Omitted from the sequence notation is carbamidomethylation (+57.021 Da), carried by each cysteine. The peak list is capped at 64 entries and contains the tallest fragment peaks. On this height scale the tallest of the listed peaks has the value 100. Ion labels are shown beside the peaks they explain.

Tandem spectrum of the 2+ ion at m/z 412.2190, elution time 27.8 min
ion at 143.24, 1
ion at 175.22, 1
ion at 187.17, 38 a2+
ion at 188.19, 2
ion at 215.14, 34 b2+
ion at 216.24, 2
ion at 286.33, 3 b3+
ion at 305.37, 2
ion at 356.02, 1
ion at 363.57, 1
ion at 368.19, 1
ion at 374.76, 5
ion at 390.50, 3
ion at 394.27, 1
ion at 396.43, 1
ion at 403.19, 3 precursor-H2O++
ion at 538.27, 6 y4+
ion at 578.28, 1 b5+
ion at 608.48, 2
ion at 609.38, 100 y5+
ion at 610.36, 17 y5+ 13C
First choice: TIAQ[Deamidated]YAR
Match probability: 0.90
Alternatives: n/a
Calculated monoisotopic mass: 822.4236 Da
Precursor error: -0.1 ppm
Intensity explained: 90%
Bonds covered: 3 of 6
Measured neutral mass: 822.423 Da
Order not shown by the fragments: T1-I2, Q4-Y5, A6-R7

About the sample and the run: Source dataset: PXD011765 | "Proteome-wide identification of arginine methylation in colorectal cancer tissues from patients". The biological source of the sample is Homo sapiens. Sample conditions: material: colon tumour tissue, pooled from 10 patients; clinical group: colorectal cancer stage II and III. Digest: trypsin. Peptides were fragmented with CID and the spectra were recorded on LTQ Orbitrap Velos. Expect fragment mass errors of up to 0.5 m/z.